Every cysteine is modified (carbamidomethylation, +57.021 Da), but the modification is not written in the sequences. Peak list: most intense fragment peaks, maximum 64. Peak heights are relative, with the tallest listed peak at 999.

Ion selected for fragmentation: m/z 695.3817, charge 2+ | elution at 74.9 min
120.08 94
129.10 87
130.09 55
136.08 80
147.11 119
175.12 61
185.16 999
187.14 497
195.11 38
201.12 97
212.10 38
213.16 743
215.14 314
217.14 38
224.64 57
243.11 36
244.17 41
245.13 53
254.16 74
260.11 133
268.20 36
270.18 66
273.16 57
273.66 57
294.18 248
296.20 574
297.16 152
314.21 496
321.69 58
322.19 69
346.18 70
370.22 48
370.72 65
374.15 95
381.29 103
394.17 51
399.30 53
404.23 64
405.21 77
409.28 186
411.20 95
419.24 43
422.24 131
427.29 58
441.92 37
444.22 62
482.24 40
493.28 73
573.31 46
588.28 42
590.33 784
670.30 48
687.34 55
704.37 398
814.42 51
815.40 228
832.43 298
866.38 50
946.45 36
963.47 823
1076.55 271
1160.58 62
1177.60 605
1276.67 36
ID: IVTIMQNPAQFK, confident
PTMs: none | Calculated mass: 1388.7486 Da | Precursor mass error: +0.2 ppm | Bond coverage: 11 of 11
Peaks accounted for:
120.08,imm(F)
129.10,y1-H2O
130.09,y1-NH3
147.11,y1
185.16,a2
187.14,TI-CO internal
201.12,VT internal
212.10,NP internal
213.16,b2
215.14,TI internal
217.14,IM-CO internal
243.11,QN internal
245.13,IM internal
260.11,MQ internal
294.18,y2
296.20,b3-H2O
297.16,PAQ internal
314.21,b3
346.18,TIM internal
374.15,MQN internal
399.30,a4
404.23,y3-H2O
405.21,y3-NH3
409.28,b4-H2O
411.20,QNPA internal
422.24,y3
427.29,b4
444.22,PAQF internal
482.24,y8^2
493.28,y4
573.31,y5-NH3
590.33,y5
687.34,y6-NH3
704.37,y6
815.40,y7-NH3
832.43,y7
946.45,y8-NH3
963.47,y8
1076.55,y9
1160.58,y10-NH3
1177.60,y10
1276.67,y11

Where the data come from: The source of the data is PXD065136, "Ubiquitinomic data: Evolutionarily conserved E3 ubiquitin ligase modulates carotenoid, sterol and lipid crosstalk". Sample source (organism): Phaffia rhodozyma. The sample: strain: CBS 6938; genotype: wild type; material: cells; time: 12 h culture; extract: K-ε-GG ubiquitin remnant peptide enrichment. Peptides were generated by digestion with trypsin. Instrument: Q Exactive HF-X, HCD.